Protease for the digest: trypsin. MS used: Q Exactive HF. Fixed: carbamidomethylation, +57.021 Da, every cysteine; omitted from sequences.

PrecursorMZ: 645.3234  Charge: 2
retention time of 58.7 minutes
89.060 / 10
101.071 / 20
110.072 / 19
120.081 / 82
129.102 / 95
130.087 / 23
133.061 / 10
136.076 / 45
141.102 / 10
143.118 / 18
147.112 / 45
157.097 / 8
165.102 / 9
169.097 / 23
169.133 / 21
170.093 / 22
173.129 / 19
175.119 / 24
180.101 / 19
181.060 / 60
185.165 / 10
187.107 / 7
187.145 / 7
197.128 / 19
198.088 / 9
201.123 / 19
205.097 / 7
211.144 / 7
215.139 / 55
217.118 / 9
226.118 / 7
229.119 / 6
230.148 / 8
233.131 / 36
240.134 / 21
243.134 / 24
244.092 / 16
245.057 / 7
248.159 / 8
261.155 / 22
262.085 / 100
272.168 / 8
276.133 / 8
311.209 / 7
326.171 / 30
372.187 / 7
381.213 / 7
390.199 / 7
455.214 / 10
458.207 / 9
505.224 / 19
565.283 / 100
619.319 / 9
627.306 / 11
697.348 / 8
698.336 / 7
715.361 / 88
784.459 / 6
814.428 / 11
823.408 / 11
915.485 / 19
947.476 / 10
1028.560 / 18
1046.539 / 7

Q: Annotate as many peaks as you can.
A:
- 147.112: y1
- 261.155: y2
- 390.199: y3
- 505.224: y4
- 715.361: y6
- 814.428: y7
- 915.485: y8
- 1028.560: y9
- 262.085: b2
- 129.102: y1-H2O
- 130.087: y1-NH3
- 372.187: y3-H2O
- 697.348: y6-H2O
- 698.336: y6-NH3
- 198.088: b2-CH4SO
- 245.057: b2-NH3
- 458.207: b4-H2O
- 326.171: int(PLD)
- 455.214: int(PLDE)

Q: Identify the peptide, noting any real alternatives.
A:
1. NM[+15.9949]ITVPLDENK - 99%

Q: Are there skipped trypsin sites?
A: No missed cleavages.

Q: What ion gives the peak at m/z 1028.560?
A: At m/z 1028.560: y9, corresponding to the last 9 residues (ITVPLDENK), charge 1+.